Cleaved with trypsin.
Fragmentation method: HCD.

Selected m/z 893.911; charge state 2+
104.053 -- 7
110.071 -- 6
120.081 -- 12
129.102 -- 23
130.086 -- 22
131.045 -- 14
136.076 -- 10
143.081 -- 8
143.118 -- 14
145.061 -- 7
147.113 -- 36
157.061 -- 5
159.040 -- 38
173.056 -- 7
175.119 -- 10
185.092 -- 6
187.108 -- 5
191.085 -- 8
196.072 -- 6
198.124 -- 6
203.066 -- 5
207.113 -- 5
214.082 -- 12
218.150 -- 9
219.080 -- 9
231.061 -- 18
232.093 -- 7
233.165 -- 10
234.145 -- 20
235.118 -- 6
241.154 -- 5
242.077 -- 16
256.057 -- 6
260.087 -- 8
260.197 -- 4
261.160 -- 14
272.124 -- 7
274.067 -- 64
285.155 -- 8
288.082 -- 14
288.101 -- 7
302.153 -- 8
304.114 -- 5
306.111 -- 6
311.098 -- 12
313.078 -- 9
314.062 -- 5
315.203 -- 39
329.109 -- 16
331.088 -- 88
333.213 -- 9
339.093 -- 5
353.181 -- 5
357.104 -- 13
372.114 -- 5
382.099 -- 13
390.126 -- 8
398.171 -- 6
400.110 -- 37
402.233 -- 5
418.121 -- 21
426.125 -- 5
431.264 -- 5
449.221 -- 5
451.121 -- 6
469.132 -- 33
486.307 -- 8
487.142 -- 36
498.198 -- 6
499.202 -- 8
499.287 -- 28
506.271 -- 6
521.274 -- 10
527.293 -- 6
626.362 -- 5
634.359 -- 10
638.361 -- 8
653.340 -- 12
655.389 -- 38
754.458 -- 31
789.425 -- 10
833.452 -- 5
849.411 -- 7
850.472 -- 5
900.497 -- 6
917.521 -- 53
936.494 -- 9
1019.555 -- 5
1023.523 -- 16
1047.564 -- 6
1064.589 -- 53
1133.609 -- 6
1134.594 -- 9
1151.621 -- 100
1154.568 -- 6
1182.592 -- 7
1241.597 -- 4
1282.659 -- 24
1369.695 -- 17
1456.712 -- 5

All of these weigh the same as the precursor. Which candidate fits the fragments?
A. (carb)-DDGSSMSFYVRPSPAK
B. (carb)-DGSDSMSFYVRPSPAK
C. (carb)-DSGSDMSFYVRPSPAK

Answer: A
Counting the matched b and y ions gives 17 for A, 14 for B and 13 for C.

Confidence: 99%
Peak assignments: [(104.05, "imm M"), (120.08, "imm F"), (129.10, "y1-H2O"), (130.09, "y1-NH3"), (131.05, "a1"), (136.08, "imm Y"), (145.06, "GS internal"), (147.11, "y1"), (159.04, "b1"), (173.06, "DG internal"), (185.09, "PS internal"), (191.09, "SM-CO internal"), (214.08, "GSS-H2O internal"), (218.15, "y2"), (219.08, "SM internal"), (232.09, "GSS internal"), (242.08, "DGS-H2O internal"), (256.06, "b2-H2O"), (260.09, "DGS internal"), (274.07, "b2"), (288.10, "SSM-H2O internal"), (306.11, "SSM internal"), (313.08, "b3-H2O"), (315.20, "y3"), (331.09, "b3"), (353.18, "PSPA internal"), (390.13, "a4"), (398.17, "SFY internal"), (400.11, "b4-H2O"), (402.23, "y4"), (418.12, "b4"), (487.14, "b5-H2O"), (499.29, "y5"), (638.36, "y6-NH3"), (655.39, "y6"), (754.46, "y7"), (900.50, "y8-NH3"), (917.52, "y8"), (1047.56, "y9-NH3"), (1064.59, "y9"), (1133.61, "y10-H2O"), (1134.59, "y10-NH3"), (1151.62, "y10"), (1282.66, "y11"), (1369.70, "y12"), (1456.71, "y13")]